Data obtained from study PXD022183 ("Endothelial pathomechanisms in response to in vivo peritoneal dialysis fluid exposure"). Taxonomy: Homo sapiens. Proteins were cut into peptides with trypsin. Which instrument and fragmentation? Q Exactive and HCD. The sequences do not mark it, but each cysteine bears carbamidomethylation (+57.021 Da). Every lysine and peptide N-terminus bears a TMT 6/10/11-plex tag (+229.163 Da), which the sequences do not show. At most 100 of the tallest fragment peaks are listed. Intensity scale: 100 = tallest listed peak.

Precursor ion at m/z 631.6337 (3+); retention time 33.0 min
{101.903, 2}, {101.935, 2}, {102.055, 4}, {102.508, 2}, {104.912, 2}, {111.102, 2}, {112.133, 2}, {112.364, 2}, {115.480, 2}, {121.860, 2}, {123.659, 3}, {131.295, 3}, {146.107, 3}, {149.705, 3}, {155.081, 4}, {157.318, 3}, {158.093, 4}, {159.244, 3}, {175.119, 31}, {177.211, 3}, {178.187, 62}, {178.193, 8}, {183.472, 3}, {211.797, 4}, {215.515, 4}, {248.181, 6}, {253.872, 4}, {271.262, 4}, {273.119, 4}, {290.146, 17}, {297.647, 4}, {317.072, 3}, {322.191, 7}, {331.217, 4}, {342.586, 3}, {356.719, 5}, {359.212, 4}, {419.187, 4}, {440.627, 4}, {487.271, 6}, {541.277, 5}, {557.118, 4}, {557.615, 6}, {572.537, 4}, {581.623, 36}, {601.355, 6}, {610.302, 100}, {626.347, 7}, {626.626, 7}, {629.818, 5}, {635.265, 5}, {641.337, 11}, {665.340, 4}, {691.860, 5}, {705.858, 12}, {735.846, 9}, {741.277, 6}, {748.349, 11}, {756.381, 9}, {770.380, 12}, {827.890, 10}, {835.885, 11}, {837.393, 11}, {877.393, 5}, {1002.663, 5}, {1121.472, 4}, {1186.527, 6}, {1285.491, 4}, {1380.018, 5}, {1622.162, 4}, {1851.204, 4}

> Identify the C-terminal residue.
It is arginine (R).

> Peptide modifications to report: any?
Yes. Reportable: oxidation on M5.

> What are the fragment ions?
y1 +R = 175.119 | y2 +D = 290.146 | y3 +E = 419.187 | y5 +SE = 635.265 | y6 +L = 748.349 | y7 +E = 877.393 | b1 +E = 359.212 | b2 +Q = 487.271 | b3++ +R = 322.191 | b8++ = 629.818 | y1-NH3 = 158.093 | y2-NH3 = 273.119 | y10-CH4SO = 1186.527 | b3-NH3 = 626.347 | a1 = 331.217 | precursor-CH4SO+++ = 610.302 | immonium E = 102.055

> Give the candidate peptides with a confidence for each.
EQRPM(ox)EELSEEDR [99%]

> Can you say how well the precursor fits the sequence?
The mass error is +0.4 ppm, as the calculated m/z is 631.6334.